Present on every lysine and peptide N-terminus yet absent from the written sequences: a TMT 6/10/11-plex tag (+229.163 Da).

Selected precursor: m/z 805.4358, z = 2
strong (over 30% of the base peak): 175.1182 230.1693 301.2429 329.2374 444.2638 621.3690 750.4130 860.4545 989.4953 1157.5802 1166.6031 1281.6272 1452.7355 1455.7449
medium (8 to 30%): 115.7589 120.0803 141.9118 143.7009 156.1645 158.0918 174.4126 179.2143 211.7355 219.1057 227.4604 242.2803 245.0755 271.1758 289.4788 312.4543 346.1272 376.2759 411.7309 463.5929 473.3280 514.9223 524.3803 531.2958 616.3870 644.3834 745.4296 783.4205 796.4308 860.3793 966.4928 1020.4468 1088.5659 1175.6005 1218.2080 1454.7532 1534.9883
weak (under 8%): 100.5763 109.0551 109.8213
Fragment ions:
- 120.0803: imm(F)
- 158.0918: y(1)-NH3
- 175.1182: y(1)
- 230.1693: cleaved tag
- 245.0755: internal DE
- 271.1758: y(2)-NH3
- 301.2429: a(1)
- 329.2374: b(1)
- 444.2638: b(2)
- 531.2958: b(3)
- 616.3870: a(4)
- 621.3690: y(5)
- 644.3834: b(4)
- 745.4296: b(5)
- 750.4130: y(6)
- 796.4308: parent-H2O++
- 860.4545: b(6)
- 966.4928: y(8)
- 989.4953: b(7)
- 1088.5659: b(8)
- 1157.5802: b(9)-H2O
- 1166.6031: y(10)
- 1175.6005: b(9)
- 1281.6272: y(11)
Assignment: VDSLTDEVSFLR, confident
Chemical formula: C68[13C]4H117N16[15N]O24
Error: +0.5 ppm
Share of listed intensity explained: 68%
Bonds covered: 10 of 11
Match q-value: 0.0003

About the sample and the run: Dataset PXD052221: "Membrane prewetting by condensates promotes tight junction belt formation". This one is from Canis lupus familiaris. Experimental condition: strain: MDCK-II. For digestion, trypsin was used. Source instrument: Orbitrap Fusion Lumos.